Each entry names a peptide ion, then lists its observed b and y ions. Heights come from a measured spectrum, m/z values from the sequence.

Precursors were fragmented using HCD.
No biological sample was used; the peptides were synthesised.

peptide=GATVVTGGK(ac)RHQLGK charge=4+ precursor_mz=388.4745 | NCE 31
m/z: 129.066 relInt: 130 assignment: b2
m/z: 147.113 relInt: 100 assignment: y1
m/z: 204.134 relInt: 170 assignment: y2
m/z: 230.114 relInt: 60 assignment: b3
m/z: 317.218 relInt: 130 assignment: y3
m/z: 341.533 relInt: 20 assignment: y9^3
m/z: 369.540 relInt: 20 assignment: b11^3
m/z: 375.216 relInt: 110 assignment: y10^3
m/z: 408.239 relInt: 30 assignment: y11^3
m/z: 428.250 relInt: 60 assignment: b5
m/z: 445.277 relInt: 20 assignment: y4
m/z: 483.286 relInt: 100 assignment: y8^2
m/z: 511.796 relInt: 450 assignment: y9^2
m/z: 553.807 relInt: 200 assignment: b11^2
m/z: 562.320 relInt: 999 assignment: y10^2
m/z: 582.336 relInt: 20 assignment: y5
m/z: 611.854 relInt: 420 assignment: y11^2
m/z: 661.389 relInt: 30 assignment: y12^2
m/z: 738.437 relInt: 20 assignment: y6
m/z: 1022.585 relInt: 60 assignment: y9

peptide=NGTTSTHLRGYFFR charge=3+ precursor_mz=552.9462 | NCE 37
m/z: 172.072 relInt: 170 assignment: b2
m/z: 175.119 relInt: 490 assignment: y1
m/z: 273.119 relInt: 50 assignment: b3
m/z: 322.187 relInt: 60 assignment: y2
m/z: 423.224 relInt: 110 assignment: y6^2
m/z: 469.256 relInt: 80 assignment: y3
m/z: 479.767 relInt: 230 assignment: y7^2
m/z: 513.260 relInt: 10 assignment: b10^2
m/z: 548.296 relInt: 380 assignment: y8^2
m/z: 598.820 relInt: 430 assignment: y9^2
m/z: 632.319 relInt: 50 assignment: y4
m/z: 642.336 relInt: 909 assignment: y10^2
m/z: 689.341 relInt: 270 assignment: y5
m/z: 692.860 relInt: 999 assignment: y11^2
m/z: 743.383 relInt: 280 assignment: y12^2
m/z: 771.894 relInt: 280 assignment: y13^2

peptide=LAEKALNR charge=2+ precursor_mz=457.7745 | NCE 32
m/z: 175.119 relInt: 310 assignment: y1
m/z: 185.128 relInt: 470 assignment: b2
m/z: 289.162 relInt: 100 assignment: y2
m/z: 301.193 relInt: 190 assignment: y5^2
m/z: 314.171 relInt: 50 assignment: b3
m/z: 365.714 relInt: 150 assignment: y6^2
m/z: 401.233 relInt: 639 assignment: y7^2
m/z: 402.246 relInt: 290 assignment: y3
m/z: 442.266 relInt: 100 assignment: b4
m/z: 473.283 relInt: 999 assignment: y4
m/z: 513.303 relInt: 60 assignment: b5
m/z: 601.378 relInt: 629 assignment: y5
m/z: 626.387 relInt: 20 assignment: b6
m/z: 730.421 relInt: 669 assignment: y6
m/z: 801.458 relInt: 320 assignment: y7

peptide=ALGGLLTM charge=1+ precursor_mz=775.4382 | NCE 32
m/z: 150.058 relInt: 30 assignment: y1
m/z: 185.128 relInt: 100 assignment: b2
m/z: 242.150 relInt: 40 assignment: b3
m/z: 251.106 relInt: 180 assignment: y2
m/z: 299.171 relInt: 999 assignment: b4
m/z: 364.190 relInt: 60 assignment: y3
m/z: 412.255 relInt: 889 assignment: b5
m/z: 477.274 relInt: 20 assignment: y4
m/z: 525.340 relInt: 160 assignment: b6
m/z: 626.387 relInt: 80 assignment: b7

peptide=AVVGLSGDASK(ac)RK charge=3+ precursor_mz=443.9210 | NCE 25
m/z: 171.113 relInt: 170 assignment: b2
m/z: 270.181 relInt: 20 assignment: b3
m/z: 316.198 relInt: 10 assignment: y5^2
m/z: 402.222 relInt: 20 assignment: y7^2
m/z: 445.738 relInt: 120 assignment: y8^2
m/z: 502.280 relInt: 90 assignment: y9^2
m/z: 530.791 relInt: 529 assignment: y10^2
m/z: 580.325 relInt: 999 assignment: y11^2
m/z: 629.859 relInt: 20 assignment: y12^2
m/z: 631.389 relInt: 30 assignment: y5
m/z: 803.437 relInt: 20 assignment: y7
m/z: 890.469 relInt: 40 assignment: y8